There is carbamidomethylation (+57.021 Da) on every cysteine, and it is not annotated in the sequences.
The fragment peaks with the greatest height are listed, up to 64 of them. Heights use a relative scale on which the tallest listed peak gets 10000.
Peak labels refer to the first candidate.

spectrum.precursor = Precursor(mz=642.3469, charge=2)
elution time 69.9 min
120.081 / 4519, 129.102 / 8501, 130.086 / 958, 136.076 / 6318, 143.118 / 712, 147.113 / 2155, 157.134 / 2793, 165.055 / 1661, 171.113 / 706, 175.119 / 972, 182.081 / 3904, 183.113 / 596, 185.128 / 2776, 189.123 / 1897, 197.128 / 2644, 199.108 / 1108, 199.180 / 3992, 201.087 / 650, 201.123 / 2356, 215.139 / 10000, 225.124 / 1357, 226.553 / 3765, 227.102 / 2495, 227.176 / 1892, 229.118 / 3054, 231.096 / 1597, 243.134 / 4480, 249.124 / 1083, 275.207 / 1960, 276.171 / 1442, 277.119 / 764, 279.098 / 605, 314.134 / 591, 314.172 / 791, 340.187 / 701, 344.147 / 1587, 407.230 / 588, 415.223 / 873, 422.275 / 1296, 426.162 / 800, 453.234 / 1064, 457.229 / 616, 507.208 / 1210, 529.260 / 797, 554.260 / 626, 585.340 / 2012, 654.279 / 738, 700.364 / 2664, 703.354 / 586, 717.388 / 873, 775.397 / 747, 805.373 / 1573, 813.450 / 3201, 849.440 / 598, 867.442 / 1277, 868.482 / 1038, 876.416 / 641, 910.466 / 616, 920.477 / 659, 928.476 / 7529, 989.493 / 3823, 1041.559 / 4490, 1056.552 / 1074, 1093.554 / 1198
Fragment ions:
120.081 → F immonium
129.102 → y1-18
130.086 → y1-17
136.076 → Y immonium
147.113 → y1
199.180 → int. LI-28
201.123 → int. ID-28
215.139 → a2
225.124 → b2-18
227.176 → int. LI
229.118 → int. ID
243.134 → b2
275.207 → y2
276.171 → int. FK
279.098 → int. DY
344.147 → int. DID
407.230 → y6^2
422.275 → y3
453.234 → b4-18
457.229 → int. IDID
507.208 → int. DIDY
554.260 → int. DYFK
585.340 → y4
700.364 → y5
813.450 → y6
910.466 → y7-18
928.476 → y7
1041.559 → y8
Sequence: ELIDIDYFKK
Probability correct: 99%
Other possibilities: none found
PTMs: none
Formula: C61H94N12O18
Calculated mass: 1282.6809 Da
Precursor error: -1.3 ppm
Explained intensity: 62%
Bonds covered: 8 of 9
From protein: Methionine--tRNA ligase (metG, H9UC66)
Taxon: Fervidobacterium pennivorans
Precursor neutral mass: 1282.679 Da
Specificity: one end was not made by the enzyme
Residues the ladder does not order: E1-L2

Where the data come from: The origin of the sample is Fervidobacterium pennivorans DSM 9078. The sample: strain: DSM 9078; genome: CP003260. Cleaved with trypsin. Acquisition was done on Orbitrap Exploris 480.